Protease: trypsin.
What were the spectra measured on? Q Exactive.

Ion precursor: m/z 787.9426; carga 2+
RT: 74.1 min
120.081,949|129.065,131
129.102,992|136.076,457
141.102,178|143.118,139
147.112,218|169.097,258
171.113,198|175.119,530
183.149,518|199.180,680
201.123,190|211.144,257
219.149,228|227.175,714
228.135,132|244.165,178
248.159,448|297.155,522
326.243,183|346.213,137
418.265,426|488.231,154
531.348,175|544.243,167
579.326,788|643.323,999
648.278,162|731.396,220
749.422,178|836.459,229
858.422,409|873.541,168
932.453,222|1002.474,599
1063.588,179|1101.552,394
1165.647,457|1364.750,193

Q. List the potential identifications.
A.
#1 IPAQYETQLLGITK	very strong

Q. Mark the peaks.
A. 147.11 -> y1, 248.16 -> y2, 418.27 -> y4, 531.35 -> y5, 873.54 -> y8, 1165.65 -> y10, 1364.75 -> y12, 731.40 -> y13++, 211.14 -> b2, 129.10 -> y1-H2O, 183.15 -> a2, 297.16 -> internal-PAQ, 136.08 -> imm(Y)

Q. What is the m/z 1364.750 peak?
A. You are looking at y12 at m/z 1364.750, which corresponds to the last 12 residues (AQYETQLLGITK), charge 1+.

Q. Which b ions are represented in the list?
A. b2.